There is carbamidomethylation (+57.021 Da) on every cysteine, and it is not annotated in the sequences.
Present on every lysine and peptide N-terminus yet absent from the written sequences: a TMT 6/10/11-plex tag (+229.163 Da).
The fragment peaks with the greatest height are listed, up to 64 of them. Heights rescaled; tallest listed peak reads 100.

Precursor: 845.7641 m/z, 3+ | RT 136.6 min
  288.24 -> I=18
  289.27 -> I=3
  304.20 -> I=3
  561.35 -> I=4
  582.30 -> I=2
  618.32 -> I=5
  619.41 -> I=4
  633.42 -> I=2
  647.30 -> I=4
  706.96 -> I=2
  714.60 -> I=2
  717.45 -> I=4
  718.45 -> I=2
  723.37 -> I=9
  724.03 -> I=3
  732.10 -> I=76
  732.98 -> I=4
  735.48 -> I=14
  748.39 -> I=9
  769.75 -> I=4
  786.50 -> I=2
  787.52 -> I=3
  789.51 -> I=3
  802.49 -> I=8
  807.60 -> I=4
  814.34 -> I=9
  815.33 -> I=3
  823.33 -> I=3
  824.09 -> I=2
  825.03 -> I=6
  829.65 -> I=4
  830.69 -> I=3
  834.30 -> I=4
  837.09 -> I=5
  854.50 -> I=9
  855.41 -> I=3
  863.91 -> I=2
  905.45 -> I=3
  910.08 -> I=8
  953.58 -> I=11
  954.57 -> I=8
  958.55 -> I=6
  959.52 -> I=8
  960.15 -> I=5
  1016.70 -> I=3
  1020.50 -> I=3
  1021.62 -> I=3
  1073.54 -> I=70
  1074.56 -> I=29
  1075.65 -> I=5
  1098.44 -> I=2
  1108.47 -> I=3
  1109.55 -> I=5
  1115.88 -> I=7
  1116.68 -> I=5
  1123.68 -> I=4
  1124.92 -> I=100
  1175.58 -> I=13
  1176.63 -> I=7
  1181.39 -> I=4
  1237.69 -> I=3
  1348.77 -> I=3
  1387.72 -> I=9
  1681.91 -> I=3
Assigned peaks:
288.24	y2
618.32	y5
717.45	y6
854.50	y7
953.58	y8
1123.68	y10
1237.69	y11
732.10	y13(2+)
789.51	y14(2+)
647.30	b3
748.39	b4
958.55	b6
1073.54	b7
706.96	b10(2+)
735.48	b11(2+)
1681.91	b13
910.08	b14(2+)
959.52	b15(2+)
1016.70	b16(2+)
1124.92	b18(2+)
1348.77	y12-NH3
723.37	y13-NH3(2+) or y13-H2O(2+)
718.45	y6 iso1
855.41	y7 iso1
954.57	y8 iso1
1074.56	b7 iso1
Call: QCETPLDPQNGIVHVNTDIR
Conf.: 99%
Modifications: only the fixed ones
Precursor error: -1.8 ppm
Share of listed intensity explained: 72%
Backbone bonds with an ion: 13 of 19
Measured neutral mass: 2534.270 Da

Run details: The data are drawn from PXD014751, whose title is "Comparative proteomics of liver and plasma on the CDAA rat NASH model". Organism of origin: Rattus norvegicus. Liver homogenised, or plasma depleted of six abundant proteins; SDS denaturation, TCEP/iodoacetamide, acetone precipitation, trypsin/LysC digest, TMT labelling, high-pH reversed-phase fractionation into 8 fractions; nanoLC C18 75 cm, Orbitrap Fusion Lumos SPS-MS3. Proteins were cut into peptides with trypsin. Spectra were acquired by CID fragmentation; the instrument was Orbitrap Fusion Lumos. Low-resolution MS/MS; allow 0.5 m/z on fragment masses.